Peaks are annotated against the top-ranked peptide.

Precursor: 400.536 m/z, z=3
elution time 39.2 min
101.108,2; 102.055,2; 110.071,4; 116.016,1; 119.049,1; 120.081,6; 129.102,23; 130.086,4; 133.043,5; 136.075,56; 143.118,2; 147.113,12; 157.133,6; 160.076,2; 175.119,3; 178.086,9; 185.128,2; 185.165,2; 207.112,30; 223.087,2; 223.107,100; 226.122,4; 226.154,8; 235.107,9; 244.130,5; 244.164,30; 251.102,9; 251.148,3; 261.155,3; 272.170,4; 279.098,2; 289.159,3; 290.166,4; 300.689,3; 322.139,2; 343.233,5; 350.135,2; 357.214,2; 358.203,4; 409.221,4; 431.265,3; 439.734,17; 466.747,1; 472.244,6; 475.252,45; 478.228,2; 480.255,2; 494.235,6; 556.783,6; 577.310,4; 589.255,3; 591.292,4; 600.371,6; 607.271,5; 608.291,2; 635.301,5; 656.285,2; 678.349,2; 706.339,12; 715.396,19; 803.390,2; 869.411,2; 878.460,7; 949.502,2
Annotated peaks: 147.113 -> y1 +K, 244.164 -> y2 +P, 343.233 -> y3 +V, 600.371 -> y5 +KE, 300.689 -> y5^2+, 715.396 -> y6 +D, 358.203 -> y6^2+, 878.460 -> y7 +Y, 439.734 -> y7^2+, 949.502 -> y8 +A, 475.252 -> y8^2+, 556.783 -> y9^2+ +Y, 251.102 -> b2 +SY, 322.139 -> b3 +A, 129.102 -> y1-H2O, 130.086 -> y1-NH3, 226.154 -> y2-H2O, 223.107 -> a2, 207.112 -> internal YA-CO, 235.107 -> internal YA, 244.130 -> internal DK, 279.098 -> internal YD, 350.135 -> internal AYD, 357.214 -> internal KEV, 478.228 -> internal AYDK, 101.108 -> Imm-K, 102.055 -> Imm-E, 136.075 -> Imm-Y
Match: SYAYDKEVPK - 99%
PTMs: none; Order not shown by the fragments: K6-E7

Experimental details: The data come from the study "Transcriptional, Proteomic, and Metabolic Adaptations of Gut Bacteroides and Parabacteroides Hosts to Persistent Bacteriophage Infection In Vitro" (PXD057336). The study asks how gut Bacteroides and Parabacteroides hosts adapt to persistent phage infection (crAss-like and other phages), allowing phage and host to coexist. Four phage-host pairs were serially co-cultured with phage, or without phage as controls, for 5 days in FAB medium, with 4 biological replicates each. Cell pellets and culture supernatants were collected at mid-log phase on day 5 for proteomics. Digested with trypsin. How were the spectra acquired? On Orbitrap Exploris 480, using HCD.